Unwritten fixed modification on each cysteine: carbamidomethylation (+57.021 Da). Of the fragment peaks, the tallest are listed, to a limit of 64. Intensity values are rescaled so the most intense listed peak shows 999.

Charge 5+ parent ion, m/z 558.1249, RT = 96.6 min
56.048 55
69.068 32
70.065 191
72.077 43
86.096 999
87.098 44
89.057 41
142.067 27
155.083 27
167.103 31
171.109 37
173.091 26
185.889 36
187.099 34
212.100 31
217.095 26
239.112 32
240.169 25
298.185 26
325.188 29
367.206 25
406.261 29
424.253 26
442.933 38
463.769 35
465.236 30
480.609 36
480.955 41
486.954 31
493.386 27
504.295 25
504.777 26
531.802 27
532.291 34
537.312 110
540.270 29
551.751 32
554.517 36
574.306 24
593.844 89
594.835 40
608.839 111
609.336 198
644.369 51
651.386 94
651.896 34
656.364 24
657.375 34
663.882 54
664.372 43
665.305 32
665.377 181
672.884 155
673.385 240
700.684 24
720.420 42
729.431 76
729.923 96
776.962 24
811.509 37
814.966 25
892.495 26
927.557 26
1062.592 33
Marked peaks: immonium P = 70.065; immonium L/I = 86.096; immonium L/I iso1 = 87.098; GP internal = 155.083; GPG internal = 212.100; b2 = 239.112; LGPG internal = 325.188; b3 = 367.206; y7 2+ = 406.261; y8 2+ = 463.769; b10 2+ = 531.802; y9 2+ = 537.312; prec-H2O 5+ = 554.517; y10 2+ = 593.844; b12 2+ = 608.839; y11 2+ = 644.369; b13-H2O 2+ = 656.364; y12-H2O 2+ = 663.882; b6 = 664.372; b13 2+ = 665.377; y12 2+ = 672.884; y12 2+ iso1 = 673.385; y13-H2O 2+ = 720.420; y13 2+ = 729.431; y14-H2O 2+ = 776.962; y7 = 811.509; b8 = 892.495; b10 = 1062.592
Rank 1: THKPLSVELGPGILGTIFDGIQRPLK
Assignment confidence: 99%
PTMs: none
Elemental formula: C128H212N34O35
Precursor error: +1.0 ppm
Bond coverage: 13 of 25
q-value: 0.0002
Protein: V-type proton ATPase catalytic subunit A (L484_003800, W9S238)
Residues the ladder does not order: T1-H2, P4-S6, V7-E8, L9-G10, P11-G12, G20-K26

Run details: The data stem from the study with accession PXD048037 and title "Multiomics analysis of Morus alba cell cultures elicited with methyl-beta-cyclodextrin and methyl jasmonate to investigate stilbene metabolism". Organism(s): Morus alba. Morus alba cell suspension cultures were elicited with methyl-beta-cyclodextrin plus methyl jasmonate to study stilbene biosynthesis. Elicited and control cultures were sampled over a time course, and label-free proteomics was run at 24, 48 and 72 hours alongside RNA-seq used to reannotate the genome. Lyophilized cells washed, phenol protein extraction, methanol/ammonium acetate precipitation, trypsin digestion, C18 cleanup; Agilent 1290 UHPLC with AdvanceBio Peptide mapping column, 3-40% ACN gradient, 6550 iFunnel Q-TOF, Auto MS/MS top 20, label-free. The proteins had been digested by trypsin. Instrument = 6550 iFunnel Q-TOF LC/MS; fragmentation = CID.